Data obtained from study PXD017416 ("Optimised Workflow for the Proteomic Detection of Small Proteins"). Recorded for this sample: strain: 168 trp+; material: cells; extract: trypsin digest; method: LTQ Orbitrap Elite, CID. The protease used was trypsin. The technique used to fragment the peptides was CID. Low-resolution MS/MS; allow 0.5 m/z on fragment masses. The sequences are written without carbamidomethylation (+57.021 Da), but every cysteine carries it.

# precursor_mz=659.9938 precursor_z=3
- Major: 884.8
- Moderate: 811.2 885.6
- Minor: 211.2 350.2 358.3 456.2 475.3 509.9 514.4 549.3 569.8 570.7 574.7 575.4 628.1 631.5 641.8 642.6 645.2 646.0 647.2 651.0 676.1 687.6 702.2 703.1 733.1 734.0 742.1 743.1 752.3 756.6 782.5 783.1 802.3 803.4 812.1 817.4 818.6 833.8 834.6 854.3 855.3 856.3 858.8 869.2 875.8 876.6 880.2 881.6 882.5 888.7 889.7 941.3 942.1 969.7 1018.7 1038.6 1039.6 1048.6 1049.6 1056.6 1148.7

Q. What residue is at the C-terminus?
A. Lysine, i.e. K.

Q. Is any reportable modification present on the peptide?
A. No reportable modification.

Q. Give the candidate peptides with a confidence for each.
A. {"PLFGVNGSGMHCNLSLFK": "99%"}

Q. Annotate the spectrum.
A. 881.6 (y7), 509.9 (y8²⁺), 676.1 (y12²⁺), 733.1 (y13²⁺), 782.5 (y14²⁺), 811.2 (y15²⁺), 884.8 (y16²⁺), 941.3 (y17²⁺), 211.2 (b2), 882.5 (y7 isotope)

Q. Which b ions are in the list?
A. b2.

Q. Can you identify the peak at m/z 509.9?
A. Peak at m/z 509.9, assigned y8²⁺: the last 8 residues (HCNLSLFK), charge 2+.